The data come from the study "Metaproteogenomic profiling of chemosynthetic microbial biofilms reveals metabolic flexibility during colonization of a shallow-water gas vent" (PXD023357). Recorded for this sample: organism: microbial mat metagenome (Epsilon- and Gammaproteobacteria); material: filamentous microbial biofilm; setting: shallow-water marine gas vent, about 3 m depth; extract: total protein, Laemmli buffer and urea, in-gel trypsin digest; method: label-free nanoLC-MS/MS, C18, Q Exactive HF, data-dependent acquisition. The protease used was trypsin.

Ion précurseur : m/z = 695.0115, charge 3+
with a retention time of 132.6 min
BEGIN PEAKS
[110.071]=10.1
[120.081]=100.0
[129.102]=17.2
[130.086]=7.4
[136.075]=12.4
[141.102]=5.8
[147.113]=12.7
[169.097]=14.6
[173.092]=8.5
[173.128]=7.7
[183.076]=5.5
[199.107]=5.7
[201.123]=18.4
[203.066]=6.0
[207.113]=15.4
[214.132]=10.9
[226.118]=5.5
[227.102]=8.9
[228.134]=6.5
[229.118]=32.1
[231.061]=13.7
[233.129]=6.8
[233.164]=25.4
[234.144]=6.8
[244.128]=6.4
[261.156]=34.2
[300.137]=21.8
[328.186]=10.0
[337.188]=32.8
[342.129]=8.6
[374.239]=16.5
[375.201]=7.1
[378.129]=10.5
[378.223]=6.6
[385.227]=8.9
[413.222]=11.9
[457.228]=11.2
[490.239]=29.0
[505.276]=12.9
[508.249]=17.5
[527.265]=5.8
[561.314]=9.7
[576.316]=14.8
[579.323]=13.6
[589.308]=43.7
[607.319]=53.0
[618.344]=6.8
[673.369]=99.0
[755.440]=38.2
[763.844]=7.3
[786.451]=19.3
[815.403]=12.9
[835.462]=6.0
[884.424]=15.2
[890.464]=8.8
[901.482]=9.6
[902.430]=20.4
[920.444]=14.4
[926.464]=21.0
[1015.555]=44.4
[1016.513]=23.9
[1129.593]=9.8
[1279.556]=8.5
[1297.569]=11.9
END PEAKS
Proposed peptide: EAGIHVP[Oxidation]NSFNDLPAMINK
How sure: 70%
Close rivals: none
Measured neutral mass: 2082.013 Da
Identified fragments:
imm(F)	120.081
y6	673.369
b6	607.319
b6-H2O	589.308
y2	261.156
y6++	337.188
int(DL)	229.118
b5-H2O	490.239
int(PAM)	300.137
y7	786.451
int(DL-CO)	201.123
b5	508.249
y1-H2O	129.102
y3	374.239
y5	576.316
int(PA)	169.097
a6	579.323
y4	505.276
y1	147.113
int(LPAM)	413.222
b12	1297.569
imm(H)	110.071
y8	901.482
b12-H2O	1279.556
a2	173.092
y1-NH3	130.086
int(IN)	228.134
y2-NH3	244.128
int(PA-CO)	141.102
int(PAMIN)	527.265
b2-H2O	183.076